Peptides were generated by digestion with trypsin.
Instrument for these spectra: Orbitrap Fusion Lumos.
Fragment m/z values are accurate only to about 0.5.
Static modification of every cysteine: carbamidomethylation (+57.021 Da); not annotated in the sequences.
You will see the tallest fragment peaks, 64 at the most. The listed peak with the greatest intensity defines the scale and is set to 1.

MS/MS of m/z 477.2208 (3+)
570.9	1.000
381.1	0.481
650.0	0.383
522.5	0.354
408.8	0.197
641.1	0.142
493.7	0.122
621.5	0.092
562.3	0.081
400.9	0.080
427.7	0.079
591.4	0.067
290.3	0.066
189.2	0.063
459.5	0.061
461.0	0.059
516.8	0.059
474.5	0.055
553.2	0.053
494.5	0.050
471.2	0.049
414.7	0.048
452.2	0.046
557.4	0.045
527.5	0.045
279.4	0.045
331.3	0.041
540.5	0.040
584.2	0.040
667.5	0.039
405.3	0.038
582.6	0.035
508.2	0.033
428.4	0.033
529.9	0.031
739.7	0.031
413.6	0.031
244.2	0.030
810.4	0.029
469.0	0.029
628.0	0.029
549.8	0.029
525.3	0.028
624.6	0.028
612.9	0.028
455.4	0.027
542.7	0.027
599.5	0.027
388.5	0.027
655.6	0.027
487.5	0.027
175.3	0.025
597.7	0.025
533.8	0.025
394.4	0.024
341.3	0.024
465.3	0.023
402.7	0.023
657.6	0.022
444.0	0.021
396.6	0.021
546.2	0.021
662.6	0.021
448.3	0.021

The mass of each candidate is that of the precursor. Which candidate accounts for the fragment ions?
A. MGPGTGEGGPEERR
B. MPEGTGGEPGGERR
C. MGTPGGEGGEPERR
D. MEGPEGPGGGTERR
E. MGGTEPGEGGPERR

It's C: MGTPGGEGGEPERR.

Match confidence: near certain, 99%
Annotated peaks: 175.3 [y1]; 331.3 [y2]; 557.4 [y4]; 493.7 [y9^2]; 522.5 [y10^2]; 570.9 [y11^2]; 381.1 [y11^3]; 621.5 [y12^2]; 650.0 [y13^2]; 189.2 [b2]; 290.3 [b3]; 408.8 [y12-H2O^3]; 641.1 [y13-H2O^2]; 562.3 [y11-H2O^2 or y11-NH3^2]